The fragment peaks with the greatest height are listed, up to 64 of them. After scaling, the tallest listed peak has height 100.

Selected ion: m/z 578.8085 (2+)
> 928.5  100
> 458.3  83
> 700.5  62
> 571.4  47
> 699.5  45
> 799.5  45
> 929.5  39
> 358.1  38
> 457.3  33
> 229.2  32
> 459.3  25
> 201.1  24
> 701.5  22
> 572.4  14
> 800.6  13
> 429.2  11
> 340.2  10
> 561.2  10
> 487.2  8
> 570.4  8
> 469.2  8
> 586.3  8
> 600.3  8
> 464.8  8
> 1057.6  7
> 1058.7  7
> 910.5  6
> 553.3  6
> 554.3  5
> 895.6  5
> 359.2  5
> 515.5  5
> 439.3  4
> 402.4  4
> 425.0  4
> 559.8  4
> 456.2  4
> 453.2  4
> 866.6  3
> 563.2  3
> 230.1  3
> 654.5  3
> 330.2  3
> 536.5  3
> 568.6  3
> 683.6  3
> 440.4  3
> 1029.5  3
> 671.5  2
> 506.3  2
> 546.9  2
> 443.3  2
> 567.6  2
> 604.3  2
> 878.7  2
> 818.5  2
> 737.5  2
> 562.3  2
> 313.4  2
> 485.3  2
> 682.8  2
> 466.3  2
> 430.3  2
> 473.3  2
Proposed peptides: {"VEEVELPVDK": "99%"}
PTMs: none; Elemental formula: C51H85N11O19; Mass error: +0.1 ppm; Intensity explained: 84%; Bond coverage: 7 of 9; Stretches of unproven order: P7-V8, D9-K10
Fragment annotation:
201.1  a2
229.2  b2
330.2  a3
340.2  b3-H2O
358.1  b3
359.2  b3 isotope
429.2  a4
439.3  b4-H2O
457.3  b4
458.3  y4
459.3  y4 isotope
464.8  y8 2+
553.3  y5-H2O
571.4  y5
572.4  y5 isotope
586.3  b5
671.5  a6
699.5  b6
700.5  y6
701.5  y6 isotope
799.5  y7
800.6  y7 isotope
895.6  b8
910.5  y8-H2O
928.5  y8
929.5  y8 isotope
1057.6  y9

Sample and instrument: Proteins were digested with trypsin. Instrument used: LTQ Orbitrap Elite. MS2 resolution: low (0.5 m/z tolerance).